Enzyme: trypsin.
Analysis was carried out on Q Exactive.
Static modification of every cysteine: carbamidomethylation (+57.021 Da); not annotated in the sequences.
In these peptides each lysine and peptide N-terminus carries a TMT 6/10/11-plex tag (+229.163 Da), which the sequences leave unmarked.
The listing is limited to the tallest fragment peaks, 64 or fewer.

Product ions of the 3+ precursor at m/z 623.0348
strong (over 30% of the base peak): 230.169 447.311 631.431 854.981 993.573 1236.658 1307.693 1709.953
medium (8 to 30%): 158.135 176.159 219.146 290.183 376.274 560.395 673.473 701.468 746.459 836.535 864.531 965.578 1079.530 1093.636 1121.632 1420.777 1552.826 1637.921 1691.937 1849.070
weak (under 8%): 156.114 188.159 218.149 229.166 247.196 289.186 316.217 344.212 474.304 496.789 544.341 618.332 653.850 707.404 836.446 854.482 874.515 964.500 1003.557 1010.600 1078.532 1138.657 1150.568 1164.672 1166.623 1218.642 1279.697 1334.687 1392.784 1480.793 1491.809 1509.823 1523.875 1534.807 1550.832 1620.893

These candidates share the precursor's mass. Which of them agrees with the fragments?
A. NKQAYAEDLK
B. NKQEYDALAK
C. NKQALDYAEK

Answer B: NKQEYDALAK. Matching b and y ions: 6 for A, 15 for B and 6 for C.

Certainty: very strong
Marked peaks:
230.169: whole tag
316.217: y4^2+
344.212: b1
376.274: y1
447.311: y2
560.395: y3
631.431: y4
673.473: a2
701.468: b2
746.459: y5
1093.636: a5
1121.632: b5
1166.623: y8
1218.642: b6-H2O
1236.658: b6
1279.697: a7
1307.693: b7
1392.784: a8
1420.777: b8
1491.809: b9
1523.875: y9